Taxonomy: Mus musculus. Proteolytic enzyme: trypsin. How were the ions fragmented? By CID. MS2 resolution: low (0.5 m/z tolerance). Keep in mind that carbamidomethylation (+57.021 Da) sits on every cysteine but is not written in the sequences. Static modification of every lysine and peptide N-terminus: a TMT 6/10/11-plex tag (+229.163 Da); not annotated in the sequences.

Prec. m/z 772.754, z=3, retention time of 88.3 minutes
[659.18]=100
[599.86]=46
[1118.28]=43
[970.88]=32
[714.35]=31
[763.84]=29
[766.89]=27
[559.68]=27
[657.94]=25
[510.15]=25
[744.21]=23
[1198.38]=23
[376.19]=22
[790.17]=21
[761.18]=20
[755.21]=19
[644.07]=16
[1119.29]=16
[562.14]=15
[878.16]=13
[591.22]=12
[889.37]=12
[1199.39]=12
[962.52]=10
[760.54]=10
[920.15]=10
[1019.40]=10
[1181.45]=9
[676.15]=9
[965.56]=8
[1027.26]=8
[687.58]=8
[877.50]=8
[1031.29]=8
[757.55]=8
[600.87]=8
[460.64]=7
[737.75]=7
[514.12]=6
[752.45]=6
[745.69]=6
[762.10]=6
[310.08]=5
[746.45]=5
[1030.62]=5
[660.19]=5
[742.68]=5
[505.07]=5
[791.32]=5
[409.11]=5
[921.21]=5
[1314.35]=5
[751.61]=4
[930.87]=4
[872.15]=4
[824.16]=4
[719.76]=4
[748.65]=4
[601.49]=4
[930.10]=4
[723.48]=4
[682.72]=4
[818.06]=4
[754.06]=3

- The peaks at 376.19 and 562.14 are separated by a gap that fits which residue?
  The gap amounts to 185.95; the matching residue is tryptophan (W) at residue mass 186.08.

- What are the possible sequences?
  1) EDTSEEVVPVLVNNWK (prob. 99%)

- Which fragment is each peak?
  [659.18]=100 y3-NH3
[599.86]=46 y8++
[1118.28]=43 b8
[970.88]=32 b15++
[714.35]=31 b11++
[763.84]=29 b12++ or y11++
[766.89]=27 p-H2O+++
[559.68]=27 b8++
[657.94]=25 b10++
[510.15]=25 b7++
[744.21]=23 unassigned
[1198.38]=23 y8
[376.19]=22 y1
[790.17]=21 y4
[761.18]=20 unassigned
[755.21]=19 unassigned
[644.07]=16 b4-H2O
[1119.29]=16 b8 13C
[562.14]=15 y2
[878.16]=13 b14++
[591.22]=12 unassigned
[889.37]=12 y5
[1199.39]=12 y8 13C
[962.52]=10 unassigned
[760.54]=10 unassigned
[920.15]=10 b6
[1019.40]=10 b7
[1181.45]=9 y8-NH3
[676.15]=9 y3
[965.56]=8 unassigned
[1027.26]=8 unassigned
[687.58]=8 unassigned
[877.50]=8 unassigned
[1031.29]=8 unassigned
[757.55]=8 unassigned
[600.87]=8 unassigned
[460.64]=7 unassigned
[737.75]=7 unassigned
[514.12]=6 unassigned
[752.45]=6 unassigned
[745.69]=6 unassigned
[762.10]=6 unassigned
[310.08]=5 unassigned
[746.45]=5 unassigned
[1030.62]=5 unassigned
[660.19]=5 y3-NH3 13C
[742.68]=5 unassigned
[505.07]=5 unassigned
[791.32]=5 unassigned
[409.11]=5 unassigned
[921.21]=5 b6 13C
[1314.35]=5 b10
[751.61]=4 unassigned
[930.87]=4 unassigned
[872.15]=4 unassigned
[824.16]=4 unassigned
[719.76]=4 unassigned
[748.65]=4 unassigned
[601.49]=4 unassigned
[930.10]=4 unassigned
[723.48]=4 unassigned
[682.72]=4 unassigned
[818.06]=4 unassigned
[754.06]=3 unassigned

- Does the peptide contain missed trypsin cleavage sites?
  Zero.

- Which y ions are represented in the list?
  y1, y2, y3, y4, y5 and y8.